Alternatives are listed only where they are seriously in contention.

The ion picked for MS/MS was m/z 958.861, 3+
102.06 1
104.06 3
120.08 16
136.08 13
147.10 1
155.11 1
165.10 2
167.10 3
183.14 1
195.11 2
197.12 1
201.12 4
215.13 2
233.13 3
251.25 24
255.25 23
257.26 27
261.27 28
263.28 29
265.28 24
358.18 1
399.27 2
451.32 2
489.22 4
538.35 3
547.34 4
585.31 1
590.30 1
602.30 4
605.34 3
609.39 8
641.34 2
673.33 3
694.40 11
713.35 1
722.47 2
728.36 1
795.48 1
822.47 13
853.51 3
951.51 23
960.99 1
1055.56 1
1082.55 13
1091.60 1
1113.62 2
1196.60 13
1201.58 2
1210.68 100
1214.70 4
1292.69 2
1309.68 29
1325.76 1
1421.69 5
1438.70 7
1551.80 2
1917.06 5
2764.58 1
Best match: [TMTpro]-ELFQEMNIELIPPYMIASK[TMTpro]
ID confidence: very strong
Other contenders: none close
Mods: a TMTpro tag on the N-terminus and a TMTpro tag on K19
Molecular formula: C120[13C]14H214N24[15N]4O36S2
Theoretical neutral mass: 2873.5568 Da
Residues the ladder does not order: E1-L2, P13-Y14
Marked peaks: immonium M 104.06; immonium F 120.08; immonium Y 136.08; y1 451.32; internal PPYM 489.22; y2 538.35; b2 547.34; internal PPYMI 602.30; y3 609.39; internal PPYMIA 673.33; b3 694.40; y4 722.47; b4 822.47; y5 853.51; b5 951.51; b6 1082.55; y7 1113.62; b7 1196.60; y8 1210.68; b8 1309.68; b9-NH3 1421.69; b9 1438.70; b10 1551.80

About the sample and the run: The sample is from Cricetulus griseus. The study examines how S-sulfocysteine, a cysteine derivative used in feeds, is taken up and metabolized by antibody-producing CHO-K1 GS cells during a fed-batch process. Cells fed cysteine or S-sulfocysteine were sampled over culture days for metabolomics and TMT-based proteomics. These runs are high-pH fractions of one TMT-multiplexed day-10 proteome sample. Sample details: run type: fraction series; strain: CHO-K1 GS; material: cells; extract: tryptic peptides, high pH reversed-phase fraction; fraction: fraction 4. The proteins underwent trypsin digestion. Analysis was carried out on timsTOF Pro.